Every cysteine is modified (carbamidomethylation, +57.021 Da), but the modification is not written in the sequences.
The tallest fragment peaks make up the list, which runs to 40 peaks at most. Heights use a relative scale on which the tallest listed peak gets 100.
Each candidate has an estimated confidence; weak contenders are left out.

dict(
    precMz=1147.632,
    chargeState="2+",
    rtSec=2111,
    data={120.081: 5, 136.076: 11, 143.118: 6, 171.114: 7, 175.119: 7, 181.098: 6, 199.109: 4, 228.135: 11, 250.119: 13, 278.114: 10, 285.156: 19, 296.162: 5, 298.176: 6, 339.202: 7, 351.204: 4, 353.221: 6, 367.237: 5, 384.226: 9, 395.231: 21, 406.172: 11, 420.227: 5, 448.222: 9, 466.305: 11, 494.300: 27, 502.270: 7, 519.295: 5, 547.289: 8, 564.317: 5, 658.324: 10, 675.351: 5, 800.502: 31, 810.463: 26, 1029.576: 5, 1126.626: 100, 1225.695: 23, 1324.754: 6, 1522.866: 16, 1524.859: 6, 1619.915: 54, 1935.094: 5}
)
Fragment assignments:
- 136.08: immonium Y
- 143.12: int. GI-CO
- 171.11: int. GI
- 175.12: y1
- 181.10: int. PT-H2O
- 199.11: int. PT
- 228.14: int. IN
- 250.12: int. NY-CO
- 278.11: int. NY
- 285.16: int. GIN
- 296.16: int. PPT
- 298.18: int. PTV
- 353.22: int. VVPG
- 384.23: b4
- 395.23: int. PPTV
- 406.17: int. NYQ
- 448.22: int. GINY
- 494.30: int. PPTVV
- 519.30: a5
- 547.29: b5
- 658.32: b6-NH3
- 675.35: b6
- 800.50: y6
- 810.46: y15++
- 1029.58: y9
- 1126.63: y10
- 1225.70: y11
- 1324.75: y12
- 1522.87: y14
- 1619.92: y15
Candidate: VGINYQPPTVVPGGDLAK[+86.0368]VQR
Confidence in the match: 80%
Precursor neutral mass: 2293.249 Da

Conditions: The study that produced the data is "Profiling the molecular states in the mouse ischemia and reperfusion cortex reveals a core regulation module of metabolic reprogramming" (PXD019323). Sample organism: Mus musculus. Proteins were subjected to digestion with trypsin. Spectra were recorded on Q Exactive Plus using HCD fragmentation.